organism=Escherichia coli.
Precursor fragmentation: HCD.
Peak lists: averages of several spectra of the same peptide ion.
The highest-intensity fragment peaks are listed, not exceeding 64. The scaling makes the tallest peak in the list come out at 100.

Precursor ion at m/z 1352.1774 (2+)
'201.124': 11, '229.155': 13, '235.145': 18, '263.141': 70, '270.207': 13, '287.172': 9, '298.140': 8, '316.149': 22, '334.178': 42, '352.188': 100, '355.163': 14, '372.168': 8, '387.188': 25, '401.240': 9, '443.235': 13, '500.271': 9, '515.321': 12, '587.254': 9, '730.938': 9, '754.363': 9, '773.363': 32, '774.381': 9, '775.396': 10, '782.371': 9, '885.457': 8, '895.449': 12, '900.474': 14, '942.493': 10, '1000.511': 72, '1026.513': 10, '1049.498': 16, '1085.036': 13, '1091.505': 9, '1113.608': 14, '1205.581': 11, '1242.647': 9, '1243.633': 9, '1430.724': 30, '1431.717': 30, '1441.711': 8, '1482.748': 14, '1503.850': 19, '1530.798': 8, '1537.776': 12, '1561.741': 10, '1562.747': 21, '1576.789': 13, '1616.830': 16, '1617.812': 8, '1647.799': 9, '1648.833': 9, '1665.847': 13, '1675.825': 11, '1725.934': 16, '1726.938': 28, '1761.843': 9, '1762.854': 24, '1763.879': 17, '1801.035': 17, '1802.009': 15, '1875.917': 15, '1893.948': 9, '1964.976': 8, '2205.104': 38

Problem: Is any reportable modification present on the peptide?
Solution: No, nothing to report.

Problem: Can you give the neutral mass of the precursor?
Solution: 2702.340 Da, i.e. (m/z − 1.00728) × 2.

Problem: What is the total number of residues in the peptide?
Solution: It contains 25 residues.

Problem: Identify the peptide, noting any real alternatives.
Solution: LSDIAPTMLSLMGMEIPQEMTGKPL, 98%

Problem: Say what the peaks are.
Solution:
y_9	1000.511
y_13 iso1	1431.717
y_13	1430.724
internal SDIA	387.188
b_3	316.149
y_10	1113.608
internal PQE	355.163
y_2	229.155
internal PTML	443.235
y_5	515.321
b_2	201.124
b_9	942.493
y_14	1561.741
y_7	775.396
y_16	1761.843
y_11	1242.647
internal TGK	287.172
y_23-NH3^2	1243.633
internal PQEMT	587.254
b_5	500.271
b_3-H2O	298.140
y_8-H2O	885.457

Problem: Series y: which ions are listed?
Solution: y2, y5, y7, y9, y10, y11, y13, y14 and y16.

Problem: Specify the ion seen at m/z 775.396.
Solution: The ion y_7 gives the peak at m/z 775.396; it corresponds to the last 7 residues (EMTGKPL), charge 1+.